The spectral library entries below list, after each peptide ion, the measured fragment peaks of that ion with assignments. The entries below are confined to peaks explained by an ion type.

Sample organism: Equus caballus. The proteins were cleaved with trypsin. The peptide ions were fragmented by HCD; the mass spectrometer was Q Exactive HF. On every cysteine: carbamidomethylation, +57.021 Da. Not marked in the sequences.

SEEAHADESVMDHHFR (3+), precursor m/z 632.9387
175.120 696 y1
189.088 819 a2
209.104 630 internal-AH
217.083 996 b2
298.658 748 y4²⁺
322.190 518 y2
346.126 379 b3
421.691 207 y6²⁺
459.247 735 y3
526.226 260 a5
554.223 236 b5
596.309 999 y4
625.259 210 b6
627.269 248 prec-NH3³⁺
636.775 277 y10²⁺
672.298 621 y11²⁺
711.334 802 y5
731.815 253 y12-H2O²⁺
740.286 278 b7
740.825 865 y12²⁺
776.345 312 y13²⁺
840.870 205 y14²⁺
842.379 879 y6
869.332 233 b8
938.349 336 b9-H2O
941.438 295 y7
956.361 421 b9
1028.466 218 y8
1037.418 241 b10-H2O
1272.541 262 y10
1301.487 266 b12
1343.575 258 y11
Confidence in the match: almost certain

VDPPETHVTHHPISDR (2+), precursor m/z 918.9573
175.120 50 y1
275.125 12 internal-HH
377.178 10 y3
587.319 61 y5
650.334 23 y11²⁺
661.332 26 internal-PPETHV
724.378 27 y6
763.382 52 y13²⁺
802.903 65 y14-H2O²⁺
811.908 999 y14²⁺
861.438 16 y7
962.485 41 y8
1061.546 29 y9
1198.616 18 y10
1525.755 14 y13
Confidence in the match: almost certain

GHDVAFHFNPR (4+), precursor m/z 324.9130
110.072 999 immonium H
120.082 586 immonium F
136.590 175 y2²⁺
167.094 111 a2
175.120 252 y1
195.088 464 b2
253.094 85 internal-HD
255.146 187 y2-NH3
257.141 217 internal-FH-CO
272.173 455 y2
285.136 434 internal-FH
292.105 191 b3-H2O
310.116 790 b3
335.676 747 y5²⁺
356.173 81 internal-AFH
369.188 59 y3-NH3
382.678 53 b7²⁺
386.216 143 y3
444.730 64 y7²⁺
533.285 865 y4
627.291 95 b6
670.344 150 y5
Confidence in the match: almost certain